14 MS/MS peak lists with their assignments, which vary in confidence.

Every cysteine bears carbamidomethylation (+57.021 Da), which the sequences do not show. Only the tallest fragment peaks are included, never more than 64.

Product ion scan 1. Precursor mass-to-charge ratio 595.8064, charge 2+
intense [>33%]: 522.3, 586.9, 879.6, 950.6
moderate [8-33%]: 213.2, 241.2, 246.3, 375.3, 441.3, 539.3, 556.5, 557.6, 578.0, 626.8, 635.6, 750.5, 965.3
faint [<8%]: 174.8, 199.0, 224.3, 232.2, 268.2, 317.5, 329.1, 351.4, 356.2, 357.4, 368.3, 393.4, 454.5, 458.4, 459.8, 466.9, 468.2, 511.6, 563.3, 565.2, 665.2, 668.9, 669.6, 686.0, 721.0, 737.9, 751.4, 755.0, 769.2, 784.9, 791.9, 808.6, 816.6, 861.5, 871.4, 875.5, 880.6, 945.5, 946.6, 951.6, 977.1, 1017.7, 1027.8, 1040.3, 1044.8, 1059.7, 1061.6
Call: [Delta:H(2)C(2)]-LTAEDLFEAR
Confidence in the match: 85%
Could also be: another sequence or form (15%)
Peak labels:
213.2  a2
241.2  b2
246.3  y2
375.3  y3
441.3  b4
522.3  y4
556.5  b5
557.6  b5 iso1
586.9  precursor-H2O^2
635.6  y5
669.6  b6
750.5  y6
751.4  y6 iso1
816.6  b7
861.5  y7-H2O
879.6  y7
880.6  y7 iso1
945.5  b8
950.6  y8
951.6  y8 iso1

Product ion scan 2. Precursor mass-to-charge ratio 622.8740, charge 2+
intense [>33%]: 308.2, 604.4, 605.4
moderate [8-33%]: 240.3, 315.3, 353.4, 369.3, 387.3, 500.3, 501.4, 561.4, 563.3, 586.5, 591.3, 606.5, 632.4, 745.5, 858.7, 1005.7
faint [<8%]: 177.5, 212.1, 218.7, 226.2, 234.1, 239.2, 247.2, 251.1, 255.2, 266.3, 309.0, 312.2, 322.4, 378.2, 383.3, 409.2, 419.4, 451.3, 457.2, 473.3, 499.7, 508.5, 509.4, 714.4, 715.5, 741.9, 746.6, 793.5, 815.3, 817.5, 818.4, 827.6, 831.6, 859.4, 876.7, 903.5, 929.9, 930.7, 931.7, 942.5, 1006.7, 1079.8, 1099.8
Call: [Delta:H(2)C(2)]-NVFLLGFIPAK
Confidence in the match: 85%
Could also be: another sequence or form (15%)
Peak labels:
212.1  a2
240.3  b2
315.3  y3
369.3  b3-H2O
387.3  b3
500.3  b4
632.4  y6
745.5  y7
746.6  y7 iso1
817.5  b7
818.4  b7 iso1
858.7  y8
930.7  b8
931.7  b8 iso1
1005.7  y9
1006.7  y9 iso1

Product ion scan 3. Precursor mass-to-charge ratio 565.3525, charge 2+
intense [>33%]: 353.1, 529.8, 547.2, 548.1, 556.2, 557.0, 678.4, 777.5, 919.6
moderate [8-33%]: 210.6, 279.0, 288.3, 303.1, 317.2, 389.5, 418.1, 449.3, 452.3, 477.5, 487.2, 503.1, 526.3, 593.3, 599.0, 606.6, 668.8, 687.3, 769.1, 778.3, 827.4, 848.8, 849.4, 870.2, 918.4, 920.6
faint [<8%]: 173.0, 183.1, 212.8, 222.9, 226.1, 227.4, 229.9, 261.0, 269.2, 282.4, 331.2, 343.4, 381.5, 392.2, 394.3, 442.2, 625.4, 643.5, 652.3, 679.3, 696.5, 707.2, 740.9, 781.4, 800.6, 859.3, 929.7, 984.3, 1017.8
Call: [Delta:H(2)C(2)]-LAAAVFSLAIK
Confidence in the match: 90%
Peak labels:
183.1  a2
331.2  y3
353.1  b4
389.5  y7^2
452.3  b5
556.2  precursor-H2O^2
678.4  y6
679.3  y6 iso1
777.5  y7
778.3  y7 iso1
781.4  b8-H2O
870.2  b9
919.6  y9
920.6  y9 iso1

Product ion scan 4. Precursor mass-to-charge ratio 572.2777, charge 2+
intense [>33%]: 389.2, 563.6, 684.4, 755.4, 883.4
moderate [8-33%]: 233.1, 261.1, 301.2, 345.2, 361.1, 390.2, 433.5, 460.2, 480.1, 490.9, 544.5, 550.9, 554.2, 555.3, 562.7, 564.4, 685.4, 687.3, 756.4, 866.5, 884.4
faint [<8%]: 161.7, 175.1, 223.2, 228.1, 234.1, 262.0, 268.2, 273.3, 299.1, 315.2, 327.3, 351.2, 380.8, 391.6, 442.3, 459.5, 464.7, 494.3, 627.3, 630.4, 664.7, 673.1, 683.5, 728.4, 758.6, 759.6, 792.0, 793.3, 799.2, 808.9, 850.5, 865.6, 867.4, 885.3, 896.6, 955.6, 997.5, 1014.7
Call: [Delta:H(2)C(2)]-YAQAGFEGFK
Confidence in the match: 80%
Could also be: another sequence or form (20%)
Peak labels:
233.1  a2
261.1  b2
351.2  y3
361.1  a3
389.2  b3
390.2  b3 iso1
460.2  b4
480.1  y4
563.6  precursor-H2O^2
627.3  y5
684.4  y6
685.4  y6 iso1
755.4  y7
756.4  y7 iso1
793.3  b7
866.5  y8-NH3
867.4  y8-NH3 iso1
883.4  y8
884.4  y8 iso1
997.5  b9

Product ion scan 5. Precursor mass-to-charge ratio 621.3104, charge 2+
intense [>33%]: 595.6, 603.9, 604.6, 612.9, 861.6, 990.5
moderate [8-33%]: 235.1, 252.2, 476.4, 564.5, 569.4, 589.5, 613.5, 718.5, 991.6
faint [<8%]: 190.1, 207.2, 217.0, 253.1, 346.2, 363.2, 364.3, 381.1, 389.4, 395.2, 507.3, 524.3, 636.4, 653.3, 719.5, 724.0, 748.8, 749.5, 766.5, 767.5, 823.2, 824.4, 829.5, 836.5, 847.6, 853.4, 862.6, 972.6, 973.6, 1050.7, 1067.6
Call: NHEE[Methyl]EISTLR
Confidence in the match: 80%
Could also be: NHE[Methyl]EEISTLR (10%)
Same sequence; the site is what is uncertain.
Peak labels, assuming the first:
235.1  b2-NH3
252.2  b2
363.2  b3-H2O
364.3  b3-NH3
381.1  b3
389.4  y3
476.4  y4
507.3  b4-NH3
524.3  b4
564.5  y9^2
589.5  y5
636.4  b5-NH3
653.3  b5
718.5  y6
719.5  y6 iso1
749.5  b6-NH3
766.5  b6
767.5  b6 iso1
861.6  y7
862.6  y7 iso1
972.6  y8-H2O
990.5  y8
991.6  y8 iso1
1067.6  b9

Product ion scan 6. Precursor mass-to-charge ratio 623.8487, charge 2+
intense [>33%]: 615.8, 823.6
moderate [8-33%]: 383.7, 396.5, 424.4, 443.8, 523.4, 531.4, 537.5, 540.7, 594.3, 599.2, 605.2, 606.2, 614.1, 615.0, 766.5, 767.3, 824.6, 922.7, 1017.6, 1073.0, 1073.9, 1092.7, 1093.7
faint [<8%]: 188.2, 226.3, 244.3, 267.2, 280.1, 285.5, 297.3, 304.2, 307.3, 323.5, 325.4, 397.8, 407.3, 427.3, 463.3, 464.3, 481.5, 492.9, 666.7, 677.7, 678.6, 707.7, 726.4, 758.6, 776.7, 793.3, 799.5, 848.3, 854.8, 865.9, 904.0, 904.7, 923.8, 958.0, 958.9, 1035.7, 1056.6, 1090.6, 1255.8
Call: [Delta:H(2)C(2)]-KGLVGPELHDR
Confidence in the match: 75%
Could also be: another sequence or form (25%)
Peak labels:
297.3  a3
307.3  b3-H2O
325.4  b3
396.5  a4
407.3  b4-NH3
424.4  b4
427.3  y3
464.3  b5-NH3
481.5  b5
523.4  y4-NH3
540.7  y4
615.0  precursor-H2O^2
707.7  b7
766.5  y6
767.3  y6 iso1
823.6  y7
824.6  y7 iso1
904.7  y8-H2O
922.7  y8
923.8  y8 iso1
1017.6  y9-H2O
1035.7  y9
1073.0  b10
1092.7  y10
1093.7  y10 iso1

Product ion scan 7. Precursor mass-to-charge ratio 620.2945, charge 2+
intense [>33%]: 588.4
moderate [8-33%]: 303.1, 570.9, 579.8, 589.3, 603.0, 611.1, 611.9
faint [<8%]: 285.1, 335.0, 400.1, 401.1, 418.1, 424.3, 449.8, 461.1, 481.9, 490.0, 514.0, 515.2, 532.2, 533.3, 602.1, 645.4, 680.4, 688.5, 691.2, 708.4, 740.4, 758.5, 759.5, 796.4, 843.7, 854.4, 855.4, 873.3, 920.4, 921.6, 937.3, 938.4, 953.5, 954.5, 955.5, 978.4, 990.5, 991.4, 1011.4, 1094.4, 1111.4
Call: M[Oxidation]NGM[Dioxidation]LLNDRK
Confidence in the match: 90%
Peak labels:
285.1  y2-H2O
303.1  y2
418.1  y3
481.9  b4
532.2  y4
611.1  precursor-H2O^2
645.4  y5
691.2  b6-NH3
758.5  y6
759.5  y6 iso1
937.3  b8
938.4  b8 iso1

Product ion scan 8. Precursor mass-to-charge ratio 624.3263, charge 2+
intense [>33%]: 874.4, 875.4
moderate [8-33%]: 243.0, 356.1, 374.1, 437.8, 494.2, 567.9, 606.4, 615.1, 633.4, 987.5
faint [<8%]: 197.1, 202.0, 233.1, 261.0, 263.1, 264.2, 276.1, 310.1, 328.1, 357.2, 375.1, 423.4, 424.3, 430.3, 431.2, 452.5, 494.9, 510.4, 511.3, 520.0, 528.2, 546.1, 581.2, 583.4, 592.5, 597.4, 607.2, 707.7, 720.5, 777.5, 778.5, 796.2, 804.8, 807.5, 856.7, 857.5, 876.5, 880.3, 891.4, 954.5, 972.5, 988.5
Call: [Acetyl]-AM[Oxidation]LPGSPLFTR
Confidence in the match: 85%
Could also be: another sequence or form (15%)
Peak labels:
243.0  b2-H2O
261.0  b2
356.1  b3-H2O
357.2  b3-H2O iso1
374.1  b3
375.1  b3 iso1
437.8  y8^2
494.2  y9^2
528.2  b5
567.9  y10^2
597.4  b6-H2O
633.4  y5
720.5  y6
777.5  y7
778.5  y7 iso1
874.4  y8
875.4  y8 iso1
987.5  y9
988.5  y9 iso1

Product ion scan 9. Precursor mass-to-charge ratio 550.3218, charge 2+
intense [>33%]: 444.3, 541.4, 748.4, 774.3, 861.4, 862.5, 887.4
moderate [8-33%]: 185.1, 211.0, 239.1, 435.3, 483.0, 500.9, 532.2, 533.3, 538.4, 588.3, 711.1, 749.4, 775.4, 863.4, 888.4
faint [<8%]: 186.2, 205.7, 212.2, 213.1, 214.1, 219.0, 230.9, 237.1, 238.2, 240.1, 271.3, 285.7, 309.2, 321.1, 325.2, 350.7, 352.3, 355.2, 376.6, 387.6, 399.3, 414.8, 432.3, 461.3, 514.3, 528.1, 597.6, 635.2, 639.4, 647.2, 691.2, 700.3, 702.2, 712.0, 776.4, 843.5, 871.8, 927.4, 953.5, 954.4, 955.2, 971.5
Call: unknown

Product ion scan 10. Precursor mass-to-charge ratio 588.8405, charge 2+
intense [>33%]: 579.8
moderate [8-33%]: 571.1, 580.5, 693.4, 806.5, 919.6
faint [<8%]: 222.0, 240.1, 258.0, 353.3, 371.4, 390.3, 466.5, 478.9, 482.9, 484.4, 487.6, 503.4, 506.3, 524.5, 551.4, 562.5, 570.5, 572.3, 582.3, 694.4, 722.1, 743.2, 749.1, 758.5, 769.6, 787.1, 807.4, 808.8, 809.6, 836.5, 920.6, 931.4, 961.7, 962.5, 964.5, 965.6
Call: EKLLLW[Trp->Kynurenin]SQR
Confidence in the match: 90%
Peak labels:
240.1  b2-H2O
353.3  b3-H2O
371.4  b3
390.3  y3
466.5  b4-H2O
484.4  b4
524.5  y8^2
579.8  precursor-H2O^2
693.4  y5
694.4  y5 iso1
806.5  y6
807.4  y6 iso1
919.6  y7
920.6  y7 iso1

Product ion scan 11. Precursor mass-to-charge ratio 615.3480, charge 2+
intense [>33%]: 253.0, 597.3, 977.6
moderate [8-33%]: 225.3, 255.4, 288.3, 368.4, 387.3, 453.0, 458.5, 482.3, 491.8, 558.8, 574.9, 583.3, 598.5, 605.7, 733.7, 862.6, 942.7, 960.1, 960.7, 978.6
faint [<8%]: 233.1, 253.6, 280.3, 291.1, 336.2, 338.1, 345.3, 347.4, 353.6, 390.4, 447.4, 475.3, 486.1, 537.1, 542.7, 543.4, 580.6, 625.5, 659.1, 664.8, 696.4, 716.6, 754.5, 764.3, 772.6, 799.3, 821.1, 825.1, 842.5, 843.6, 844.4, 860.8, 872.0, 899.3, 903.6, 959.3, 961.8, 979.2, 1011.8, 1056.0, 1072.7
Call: [Delta:H(2)C(2)]-LLDEQFAVLR
Confidence in the match: 65%
Could also be: another sequence or form (35%)
Peak labels:
225.3  a2
253.0  b2
288.3  y2
368.4  b3
387.3  y3
458.5  y4
605.7  y5
625.5  b5
716.6  y6-NH3
733.7  y6
754.5  b6-H2O
772.6  b6
843.6  b7
862.6  y7
942.7  b8
960.7  y8-NH3
961.8  y8-NH3 iso1
977.6  y8
978.6  y8 iso1
1072.7  y9-H2O

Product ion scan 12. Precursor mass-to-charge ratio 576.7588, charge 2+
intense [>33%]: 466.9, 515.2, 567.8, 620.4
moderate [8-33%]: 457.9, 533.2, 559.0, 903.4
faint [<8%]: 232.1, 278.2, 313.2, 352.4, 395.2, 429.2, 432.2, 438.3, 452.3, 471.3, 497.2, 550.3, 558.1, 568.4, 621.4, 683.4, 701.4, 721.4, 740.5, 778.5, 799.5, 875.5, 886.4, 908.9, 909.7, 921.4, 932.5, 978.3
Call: GM[Dioxidation]GPGTPAGYGR
Confidence in the match: 85%
Could also be: another sequence or form (15%)
Peak labels:
232.1  y2
395.2  y3
429.2  y9-H2O^2
432.2  b5
438.3  y9^2
452.3  y4
457.9  y10-H2O^2
466.9  y10^2
515.2  b6-H2O
533.2  b6
567.8  precursor-H2O^2
620.4  y6
621.4  y6 iso1
683.4  b8-H2O
701.4  b8
721.4  y7
875.5  y9
903.4  b10-H2O
921.4  b10
932.5  y10

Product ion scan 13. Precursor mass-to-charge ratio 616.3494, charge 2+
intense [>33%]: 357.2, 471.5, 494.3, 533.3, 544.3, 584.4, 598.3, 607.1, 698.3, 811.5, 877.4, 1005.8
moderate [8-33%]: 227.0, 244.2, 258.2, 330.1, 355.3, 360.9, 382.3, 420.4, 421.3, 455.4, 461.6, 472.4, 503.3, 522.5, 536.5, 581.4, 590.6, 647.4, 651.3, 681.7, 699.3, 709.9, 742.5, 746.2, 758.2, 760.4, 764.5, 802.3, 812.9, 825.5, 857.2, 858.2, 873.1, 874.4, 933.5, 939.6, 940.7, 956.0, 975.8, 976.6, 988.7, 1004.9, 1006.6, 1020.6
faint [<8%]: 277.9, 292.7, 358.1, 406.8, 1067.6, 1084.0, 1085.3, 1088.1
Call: none found

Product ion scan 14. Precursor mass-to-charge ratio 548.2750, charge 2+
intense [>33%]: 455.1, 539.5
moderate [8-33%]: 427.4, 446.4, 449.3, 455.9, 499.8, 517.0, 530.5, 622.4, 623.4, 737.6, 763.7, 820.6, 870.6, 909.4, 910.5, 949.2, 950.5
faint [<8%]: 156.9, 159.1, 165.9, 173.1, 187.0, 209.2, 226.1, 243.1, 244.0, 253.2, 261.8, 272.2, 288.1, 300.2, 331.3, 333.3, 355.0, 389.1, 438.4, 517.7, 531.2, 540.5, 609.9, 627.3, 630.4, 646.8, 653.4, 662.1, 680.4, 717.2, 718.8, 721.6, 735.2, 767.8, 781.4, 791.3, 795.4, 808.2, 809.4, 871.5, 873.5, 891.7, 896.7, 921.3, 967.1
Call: SVTADRW[Trp->Kynurenin]EK
Confidence in the match: 90%
Peak labels:
159.1  a2
187.0  b2
288.1  b3
331.3  a4
449.3  y3-NH3
455.1  y7^2
539.5  precursor-H2O^2
622.4  y4
630.4  b6
737.6  y5
820.6  b7
909.4  y7

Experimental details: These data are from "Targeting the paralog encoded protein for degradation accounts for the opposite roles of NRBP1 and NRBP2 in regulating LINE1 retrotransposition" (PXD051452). The sample was taken from Homo sapiens. The peptides come from proteins digested with trypsin. Fragment masses are of low resolution, good to about 0.5 m/z.